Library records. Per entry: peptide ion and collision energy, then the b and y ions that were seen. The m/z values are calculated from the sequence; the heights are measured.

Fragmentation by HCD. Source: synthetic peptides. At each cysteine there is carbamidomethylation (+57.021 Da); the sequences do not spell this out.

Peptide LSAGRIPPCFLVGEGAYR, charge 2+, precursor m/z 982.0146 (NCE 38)
[175.119,50%] <y1>;
[201.123,7%] <b2>;
[466.241,46%] <y4>;
[476.755,6%] <b9(2+)>;
[485.283,86%] <b5>;
[550.289,9%] <b10(2+)>;
[598.367,22%] <b6>;
[652.305,20%] <y6>;
[683.335,37%] <y12(2+)>;
[751.373,8%] <y7>;
[952.503,7%] <b9>;
[1011.526,18%] <y9>;
[1099.572,9%] <b10>;
[1212.656,9%] <b11>;
[1268.609,18%] <y11>;
[1365.662,100%] <y12>

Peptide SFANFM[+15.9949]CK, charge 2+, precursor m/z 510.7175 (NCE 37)
[147.113,11%] <y1>;
[235.108,92%] <b2>;
[301.127,1%] <y4(2+)>;
[306.145,10%] <b3>;
[307.143,100%] <y2>;
[358.149,1%] <y5(2+)>;
[420.188,1%] <b4>;
[454.179,47%] <y3>;
[567.256,1%] <b5>;
[601.247,37%] <y4>;
[715.290,26%] <y5>;
[786.327,45%] <y6>;
[933.396,1%] <y7>

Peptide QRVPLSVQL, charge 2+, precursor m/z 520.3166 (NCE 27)
[132.102,10%] <y1>;
[241.148,1%] <b4(2+)>;
[260.160,49%] <y2>;
[285.167,6%] <b2>;
[297.690,2%] <b5(2+)>;
[341.206,17%] <b6(2+)>;
[359.229,6%] <y3>;
[384.235,18%] <b3>;
[390.740,30%] <b7(2+)>;
[446.261,9%] <y4>;
[454.769,29%] <b8(2+)>;
[481.288,1%] <b4>;
[559.345,1%] <y5>;
[594.372,30%] <b5>;
[656.398,7%] <y6>;
[681.404,60%] <b6>;
[755.466,2%] <y7>;
[780.473,100%] <b7>;
[908.531,14%] <b8>;
[911.567,1%] <y8>

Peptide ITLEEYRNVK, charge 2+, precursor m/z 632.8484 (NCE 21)
[147.113,47%] <y1>;
[215.139,39%] <b2>;
[246.181,5%] <y2>;
[360.224,8%] <y3>;
[457.266,16%] <b4>;
[469.241,18%] <y7(2+)>;
[510.261,23%] <b8(2+)>;
[516.325,6%] <y4>;
[525.783,100%] <y8(2+)>;
[559.796,29%] <b9(2+)>;
[576.306,81%] <y9(2+)>;
[586.308,7%] <b5>;
[679.389,35%] <y5>;
[808.431,27%] <y6>;
[937.474,38%] <y7>;
[1019.516,15%] <b8>;
[1050.558,35%] <y8>;
[1118.584,43%] <b9>;
[1151.605,5%] <y9>

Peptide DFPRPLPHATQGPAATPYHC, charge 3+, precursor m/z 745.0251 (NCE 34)
[179.048,43%] <y1>;
[263.103,9%] <b2>;
[307.158,3%] <b5(2+)>;
[316.107,100%] <y2>;
[363.700,9%] <b6(2+)>;
[412.227,16%] <b7(2+)>;
[458.703,5%] <y8(2+)>;
[479.171,10%] <y3>;
[480.756,65%] <b8(2+)>;
[516.275,41%] <b9(2+)>;
[566.799,24%] <b10(2+)>;
[576.224,61%] <y4>;
[613.309,3%] <b5>;
[630.828,15%] <b11(2+)>;
[659.339,29%] <b12(2+)>;
[677.271,17%] <y5>;
[707.865,6%] <b13(2+)>;
[726.393,67%] <b6>;
[743.383,19%] <b14(2+)>;
[748.308,8%] <y6>;
[778.902,11%] <b15(2+)>;
[819.345,6%] <y7>;
[823.446,6%] <b7>;
[829.426,8%] <b16(2+)>;
[877.952,3%] <b17(2+)>;
[916.398,11%] <y8>;
[959.484,2%] <b18(2+)>;
[960.505,15%] <b8>;
[973.420,15%] <y9>;
[1031.542,5%] <b9>;
[1132.590,3%] <b10>;
[1202.526,4%] <y11>;
[1260.648,3%] <b11>;
[1273.563,2%] <y12>;
[1317.670,3%] <b12>

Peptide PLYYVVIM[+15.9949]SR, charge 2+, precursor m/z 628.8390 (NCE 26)
[175.119,2%] <y1>;
[211.144,72%] <b2>;
[262.151,5%] <y2>;
[374.207,47%] <b3>;
[409.186,10%] <y3>;
[522.270,25%] <y4>;
[523.771,2%] <y8(2+)>;
[537.271,24%] <b4>;
[621.339,58%] <y5>;
[636.339,27%] <b5>;
[720.407,51%] <y6>;
[735.408,12%] <b6>;
[848.492,2%] <b7>;
[883.471,68%] <y7>;
[995.527,5%] <b8>;
[1046.534,100%] <y8>;
[1159.618,13%] <y9>

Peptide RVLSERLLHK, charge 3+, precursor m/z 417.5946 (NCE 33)
[147.113,37%] <y1>;
[256.177,6%] <b2>;
[284.172,10%] <y2>;
[333.724,2%] <y5(2+)>;
[369.261,8%] <b3>;
[371.222,62%] <b6(2+)>;
[397.256,2%] <y3>;
[398.245,2%] <y6(2+)>;
[427.764,36%] <b7(2+)>;
[456.293,8%] <b4>;
[484.306,85%] <b8(2+)>;
[498.303,3%] <y8(2+)>;
[510.340,2%] <y4>;
[547.838,2%] <y9(2+)>;
[552.835,100%] <b9(2+)>;
[585.336,14%] <b5>;
[741.437,2%] <b6>;
[795.484,3%] <y6>;
[854.521,1%] <b7>;
[882.516,1%] <y7>;
[967.605,12%] <b8>;
[995.600,2%] <y8>

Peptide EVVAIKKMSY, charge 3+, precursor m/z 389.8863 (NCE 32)
[182.081,48%] <y1>;
[229.118,3%] <b2>;
[269.113,19%] <y2>;
[328.675,7%] <y5(2+)>;
[385.217,31%] <y6(2+)>;
[400.154,5%] <y3>;
[420.736,76%] <y7(2+)>;
[450.273,1%] <b8(2+)>;
[470.270,31%] <y8(2+)>;
[528.249,45%] <y4>;
[656.344,100%] <y5>;
[769.428,22%] <y6>;
[840.465,13%] <y7>

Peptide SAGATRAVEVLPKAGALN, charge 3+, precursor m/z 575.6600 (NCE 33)
[133.061,56%] <y1>;
[159.076,30%] <b2>;
[216.098,9%] <b3>;
[246.145,7%] <y2>;
[272.646,1%] <b6(2+)>;
[287.135,3%] <b4>;
[308.164,2%] <b7(2+)>;
[317.182,1%] <y3>;
[335.698,15%] <y7(2+)>;
[357.698,2%] <b8(2+)>;
[374.203,1%] <y4>;
[388.183,1%] <b5>;
[392.240,2%] <y8(2+)>;
[422.220,14%] <b9(2+)>;
[445.241,6%] <y5>;
[471.754,5%] <b10(2+)>;
[544.284,3%] <b6>;
[573.336,6%] <y6>;
[615.321,5%] <b7>;
[669.399,1%] <y13(2+)>;
[670.388,100%] <y7>;
[676.388,1%] <b14(2+)>;
[704.899,2%] <b15(2+)>;
[714.389,9%] <b8>;
[719.922,7%] <y14(2+)>;
[740.418,1%] <b16(2+)>;
[755.441,5%] <y15(2+)>;
[783.472,12%] <y8>;
[783.952,46%] <y16(2+)>;
[796.960,1%] <b17(2+)>;
[819.470,3%] <y17(2+)>;
[843.432,58%] <b9>;
[882.541,4%] <y9>;
[942.500,53%] <b10>;
[1011.583,5%] <y10>;
[1055.584,38%] <b11>